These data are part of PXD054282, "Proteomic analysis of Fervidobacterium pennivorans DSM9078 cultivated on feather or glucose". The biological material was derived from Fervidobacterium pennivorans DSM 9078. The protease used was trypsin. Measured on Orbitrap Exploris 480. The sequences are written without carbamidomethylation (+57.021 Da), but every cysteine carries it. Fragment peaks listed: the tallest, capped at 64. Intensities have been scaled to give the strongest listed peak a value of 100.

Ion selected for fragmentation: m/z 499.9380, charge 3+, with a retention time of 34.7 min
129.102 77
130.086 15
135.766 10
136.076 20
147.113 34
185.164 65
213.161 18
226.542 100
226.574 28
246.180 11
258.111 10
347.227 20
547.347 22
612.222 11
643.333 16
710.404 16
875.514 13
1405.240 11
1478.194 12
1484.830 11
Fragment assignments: 147.113: y1 +K, 246.180: y2 +V, 347.227: y3 +T, 547.347: y5 +TV, 710.404: y6 +Y, 643.333: y11(2+), 213.161: b2 +LV, 129.102: y1-H2O, 130.086: y1-NH3, 185.164: a2, 136.076: Y immonium
Peptide call: LVKEGNM(ox)YTVTVK, firm
Elemental formula: C66H112N16O21S; Precursor error: +0.9 ppm; Matched intensity: 60%; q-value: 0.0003; Organism: Fervidobacterium pennivorans; Observed mass: 1496.792 Da